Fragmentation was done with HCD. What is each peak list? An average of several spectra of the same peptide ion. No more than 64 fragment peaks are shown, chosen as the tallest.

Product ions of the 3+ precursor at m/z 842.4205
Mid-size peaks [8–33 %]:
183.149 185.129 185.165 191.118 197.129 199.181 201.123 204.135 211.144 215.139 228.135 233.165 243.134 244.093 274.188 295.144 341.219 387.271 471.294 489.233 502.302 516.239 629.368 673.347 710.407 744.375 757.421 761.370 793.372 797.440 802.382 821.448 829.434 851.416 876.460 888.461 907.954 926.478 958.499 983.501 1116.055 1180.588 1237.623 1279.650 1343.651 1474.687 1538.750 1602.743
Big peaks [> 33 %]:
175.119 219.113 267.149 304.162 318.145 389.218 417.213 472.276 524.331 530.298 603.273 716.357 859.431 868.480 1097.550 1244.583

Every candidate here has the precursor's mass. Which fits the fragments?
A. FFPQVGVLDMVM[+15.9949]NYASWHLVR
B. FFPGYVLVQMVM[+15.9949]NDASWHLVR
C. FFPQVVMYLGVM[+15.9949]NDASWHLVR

B, namely FFPGYVLVQMVM[+15.9949]NDASWHLVR.

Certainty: 99%
Fragment ions:
175.119 y1
267.149 a2
274.188 y2
295.144 b2
318.145 internal PGY
341.219 internal LVQ
387.271 y3
417.213 internal PGYV
524.331 y4
530.298 internal PGYVL
629.368 internal PGYVLV
710.407 y5
744.375 y19³⁺
793.372 y13-NH3²⁺
797.440 y6
851.416 y14²⁺
868.480 y7
907.954 y15²⁺
983.501 y8
1097.550 y9
1116.055 y19²⁺
1180.588 y20-H2O²⁺
1244.583 y10
1279.650 y11-CH4SO
1343.651 y11
1474.687 y12
1538.750 y13-CH4SO
1602.743 y13